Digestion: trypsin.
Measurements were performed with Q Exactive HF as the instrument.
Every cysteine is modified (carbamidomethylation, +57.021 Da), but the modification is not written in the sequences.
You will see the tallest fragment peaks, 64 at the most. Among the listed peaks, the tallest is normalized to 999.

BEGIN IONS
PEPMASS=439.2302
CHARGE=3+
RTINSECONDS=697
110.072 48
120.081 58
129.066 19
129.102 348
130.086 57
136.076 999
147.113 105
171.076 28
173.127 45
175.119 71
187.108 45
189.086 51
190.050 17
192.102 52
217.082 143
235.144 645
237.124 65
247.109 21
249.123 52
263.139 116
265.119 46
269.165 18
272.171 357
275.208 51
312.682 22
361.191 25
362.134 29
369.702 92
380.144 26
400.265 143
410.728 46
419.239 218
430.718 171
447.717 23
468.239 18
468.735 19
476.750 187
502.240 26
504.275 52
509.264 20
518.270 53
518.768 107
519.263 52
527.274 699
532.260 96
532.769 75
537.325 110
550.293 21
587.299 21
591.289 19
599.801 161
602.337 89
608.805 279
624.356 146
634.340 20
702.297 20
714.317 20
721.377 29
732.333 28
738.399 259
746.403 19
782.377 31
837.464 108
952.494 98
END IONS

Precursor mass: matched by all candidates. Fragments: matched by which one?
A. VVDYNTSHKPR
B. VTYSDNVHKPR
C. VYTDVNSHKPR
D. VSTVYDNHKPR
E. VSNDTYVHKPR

The answer is C, VYTDVNSHKPR. Matching the b and y ions to the spectrum gives 9 for A, 8 for B, 16 for C, 8 for D and 7 for E.

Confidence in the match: 99%
Fragment annotation: y1 (175.12); y2 (272.17); y3 (400.27); y4 (537.33); y4(2+) (269.17); y5 (624.36); y5(2+) (312.68); y6 (738.40); y6(2+) (369.70); y7 (837.46); y7(2+) (419.24); y8 (952.49); y8(2+) (476.75); y9(2+) (527.27); y10(2+) (608.81); b2 (263.14); y6-17 (721.38); y6-17(2+) (361.19); y7-17(2+) (410.73); y8-17(2+) (468.24); y9-18(2+) (518.27); y10-18(2+) (599.80); a2 (235.14); internal TD-28 (189.09); internal TD (217.08); internal YT-28 (237.12); internal YT-18 (247.11); internal YT (265.12); internal YTD-18 (362.13); internal YTD (380.14); imm H (110.07); imm Y (136.08)